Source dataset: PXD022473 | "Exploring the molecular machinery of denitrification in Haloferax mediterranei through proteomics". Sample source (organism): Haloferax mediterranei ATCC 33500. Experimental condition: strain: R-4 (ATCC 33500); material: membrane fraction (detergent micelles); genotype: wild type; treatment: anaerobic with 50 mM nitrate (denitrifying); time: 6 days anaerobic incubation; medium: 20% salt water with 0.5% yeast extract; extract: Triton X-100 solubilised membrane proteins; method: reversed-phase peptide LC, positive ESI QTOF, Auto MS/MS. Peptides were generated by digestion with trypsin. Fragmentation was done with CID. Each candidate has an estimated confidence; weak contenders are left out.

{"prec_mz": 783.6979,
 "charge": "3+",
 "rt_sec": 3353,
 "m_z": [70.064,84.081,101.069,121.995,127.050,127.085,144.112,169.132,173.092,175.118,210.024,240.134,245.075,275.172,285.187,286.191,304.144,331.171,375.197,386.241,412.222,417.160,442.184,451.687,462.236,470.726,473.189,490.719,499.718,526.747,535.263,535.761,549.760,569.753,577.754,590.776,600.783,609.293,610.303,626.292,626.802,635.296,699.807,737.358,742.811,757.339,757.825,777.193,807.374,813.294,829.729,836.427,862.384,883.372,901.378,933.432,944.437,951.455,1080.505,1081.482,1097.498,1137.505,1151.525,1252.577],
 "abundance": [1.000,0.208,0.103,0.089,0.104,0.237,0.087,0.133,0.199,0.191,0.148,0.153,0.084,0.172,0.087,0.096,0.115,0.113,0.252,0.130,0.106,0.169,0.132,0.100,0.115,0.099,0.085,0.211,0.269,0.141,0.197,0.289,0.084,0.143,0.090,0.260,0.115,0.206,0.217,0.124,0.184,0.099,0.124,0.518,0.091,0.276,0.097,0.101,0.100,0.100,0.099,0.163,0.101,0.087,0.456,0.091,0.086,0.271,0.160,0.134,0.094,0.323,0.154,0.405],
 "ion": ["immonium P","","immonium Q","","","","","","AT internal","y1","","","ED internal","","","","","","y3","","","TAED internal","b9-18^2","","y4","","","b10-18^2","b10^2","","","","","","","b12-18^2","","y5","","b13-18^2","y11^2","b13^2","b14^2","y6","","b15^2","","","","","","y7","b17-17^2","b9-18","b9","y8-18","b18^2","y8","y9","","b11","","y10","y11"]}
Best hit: EGATFHSGNPVTAEDVQFSAER [near certain]
PTMs: none
Precursor error: +2.1 ppm
Explained intensity: 59%
Cleavages seen: 12 of 21
From protein: ABC transporter substrate-binding protein (BM92_19575, M0IQ54)
Location: 140-161
Neutral mass: 2348.072 Da
Order not fixed by the main ion series: E1-N9, A20-E21